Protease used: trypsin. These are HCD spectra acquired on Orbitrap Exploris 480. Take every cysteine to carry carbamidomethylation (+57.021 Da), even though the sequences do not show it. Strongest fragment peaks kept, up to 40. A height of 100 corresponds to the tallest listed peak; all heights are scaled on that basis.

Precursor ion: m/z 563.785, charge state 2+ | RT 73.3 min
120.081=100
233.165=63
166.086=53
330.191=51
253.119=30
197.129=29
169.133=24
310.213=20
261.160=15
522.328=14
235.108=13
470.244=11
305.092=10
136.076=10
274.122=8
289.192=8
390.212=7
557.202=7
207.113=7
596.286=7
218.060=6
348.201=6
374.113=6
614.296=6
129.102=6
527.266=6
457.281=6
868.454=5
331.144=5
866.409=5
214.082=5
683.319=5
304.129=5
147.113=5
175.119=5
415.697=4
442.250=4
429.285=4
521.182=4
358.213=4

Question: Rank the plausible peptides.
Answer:
1. FIPVLCGSSF - 99%

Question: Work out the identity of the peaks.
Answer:
m/z 120.081: immonium F
m/z 233.165: a(2)
m/z 166.086: y(1)
m/z 253.119: y(2)
m/z 197.129: int. PV
m/z 169.133: int. PV-28
m/z 310.213: int. IPV
m/z 261.160: b(2)
m/z 235.108: y(2)-18
m/z 470.244: int. PVLC
m/z 305.092: int. CGS
m/z 274.122: int. LC
m/z 557.202: y(5)
m/z 218.060: int. CG
m/z 614.296: int. PVLCGS
m/z 527.266: int. PVLCG
m/z 457.281: b(4)
m/z 331.144: int. LCG
m/z 866.409: y(8)
m/z 429.285: a(4)
m/z 358.213: b(3)

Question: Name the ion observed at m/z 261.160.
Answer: Ion b(2) is the peak at m/z 261.160: the first 2 residues (FI), charge 1+.

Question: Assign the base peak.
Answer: m/z 120.081: immonium F, the immonium ion of phenylalanine.

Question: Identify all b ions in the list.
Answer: b2, b3 and b4.

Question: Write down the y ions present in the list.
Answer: y1, y2, y5 and y8.